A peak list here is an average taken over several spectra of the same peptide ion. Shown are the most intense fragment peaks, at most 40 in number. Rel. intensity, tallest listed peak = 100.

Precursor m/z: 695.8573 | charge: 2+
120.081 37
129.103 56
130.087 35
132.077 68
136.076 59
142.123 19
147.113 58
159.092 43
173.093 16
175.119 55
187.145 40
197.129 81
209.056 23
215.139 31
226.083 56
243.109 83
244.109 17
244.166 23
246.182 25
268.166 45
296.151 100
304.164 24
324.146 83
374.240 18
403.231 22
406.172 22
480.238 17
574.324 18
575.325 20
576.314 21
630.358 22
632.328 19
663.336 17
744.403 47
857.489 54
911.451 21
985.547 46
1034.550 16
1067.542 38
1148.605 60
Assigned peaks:
| m/z | ion |
|---|---|
| 175.119 | y1 |
| 304.164 | y2 |
| 403.231 | y3 |
| 630.358 | y5 |
| 744.403 | y6 |
| 857.489 | y7 |
| 985.547 | y8 |
| 1148.605 | y9 |
| 243.109 | b2 |
| 406.172 | b3 |
| 226.083 | b2-NH3 |
| 136.076 | immonium Y |
| 244.109 | b2 13C |
Hits: {"NQYQLNQVVER": "99%"}
Formula: C59H95N19O20
Cleavages seen: 8 of 10
Taxon: Escherichia coli
Stretches of unproven order: N1-Q2, Q7-V8

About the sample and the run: Derived from Escherichia coli. Fragmentation: HCD.